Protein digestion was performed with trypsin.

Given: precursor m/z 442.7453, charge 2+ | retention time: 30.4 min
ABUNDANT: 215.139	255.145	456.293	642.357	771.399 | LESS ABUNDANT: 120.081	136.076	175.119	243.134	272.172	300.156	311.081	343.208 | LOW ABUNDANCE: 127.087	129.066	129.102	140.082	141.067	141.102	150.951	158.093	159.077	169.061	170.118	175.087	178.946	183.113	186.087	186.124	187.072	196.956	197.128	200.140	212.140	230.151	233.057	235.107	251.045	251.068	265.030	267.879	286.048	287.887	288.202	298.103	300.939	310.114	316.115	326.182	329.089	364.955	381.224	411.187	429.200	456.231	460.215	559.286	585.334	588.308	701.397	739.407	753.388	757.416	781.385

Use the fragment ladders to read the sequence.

In neutral form, the 2+ precursor at m/z 442.7453 has a mass of 883.476 Da.

Start at 19.018 (water plus a proton) and follow the y series from the C-terminus:
y1 175.119: +156.101 = R
y2 272.172: +97.053 = P
y3 343.208: +71.036 = A
y4 456.293: +113.085 = L/I
y5 585.334: +129.041 = E
y6 642.357: +57.023 = G
y7 771.399: +129.042 = E
Taking the last y ion from MH+ leaves 113.08 = L/I

The b series goes from the N-terminus, and its starting value is a proton (1.007):
b2 243.134: +242.127 = a gap that could be E + L/I, or K + N
b3 300.156: +57.022 = G
b4 429.200: +129.044 = E

Record: peptide LEGEIAPR, matched; mass 883.476 Da, calculated. The masses do not tell L from I, so that choice is not read from the ladders.

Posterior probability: 0.99
Interpreted peaks: {"175.119": "y1+", "272.172": "y2+", "343.208": "y3+", "456.293": "y4+", "585.334": "y5+", "642.357": "y6+", "771.399": "y7+", "243.134": "b2+", "300.156": "b3+", "429.200": "b4+", "158.093": "y1-NH3+", "255.145": "y2-NH3+", "326.182": "y3-NH3+", "753.388": "y7-H2O+", "411.187": "b4-H2O+", "215.139": "a2+", "159.077": "internal-EG-CO", "169.061": "internal-EG-H2O", "187.072": "internal-EG", "298.103": "internal-EGE-H2O", "316.115": "internal-EGE"}